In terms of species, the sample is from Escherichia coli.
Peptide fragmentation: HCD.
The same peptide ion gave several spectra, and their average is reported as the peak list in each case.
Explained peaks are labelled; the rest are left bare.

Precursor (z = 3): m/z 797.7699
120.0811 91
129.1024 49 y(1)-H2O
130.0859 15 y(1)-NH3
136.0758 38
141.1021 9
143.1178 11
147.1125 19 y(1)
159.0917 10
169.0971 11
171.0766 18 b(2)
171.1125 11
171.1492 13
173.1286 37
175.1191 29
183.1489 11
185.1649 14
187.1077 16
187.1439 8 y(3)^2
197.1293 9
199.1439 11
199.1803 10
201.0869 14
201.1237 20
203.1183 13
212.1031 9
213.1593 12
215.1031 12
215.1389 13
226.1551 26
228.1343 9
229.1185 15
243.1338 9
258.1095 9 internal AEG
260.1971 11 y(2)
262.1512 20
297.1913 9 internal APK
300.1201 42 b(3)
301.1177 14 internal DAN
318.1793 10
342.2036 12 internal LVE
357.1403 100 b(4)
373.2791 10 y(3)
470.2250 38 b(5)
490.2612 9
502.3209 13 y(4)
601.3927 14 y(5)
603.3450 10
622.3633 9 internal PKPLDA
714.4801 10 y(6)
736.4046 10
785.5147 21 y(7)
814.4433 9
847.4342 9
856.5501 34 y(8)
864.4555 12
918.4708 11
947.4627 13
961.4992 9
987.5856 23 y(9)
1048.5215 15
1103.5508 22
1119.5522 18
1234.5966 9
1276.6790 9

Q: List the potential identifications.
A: [Formyl]-AAEGIAPKPLDANQMAALVELLK (99%)

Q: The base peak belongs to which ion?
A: The ion observed at m/z 357.1403 is b(4). It represents the first 4 residues (AAEG), charge 1+.

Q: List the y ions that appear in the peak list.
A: y1, y2, y3, y4, y5, y6, y7, y8 and y9.

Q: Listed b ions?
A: b2, b3, b4 and b5.

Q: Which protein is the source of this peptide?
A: Aconitate hydratase B (acnB, P36683), residues 13 to 35.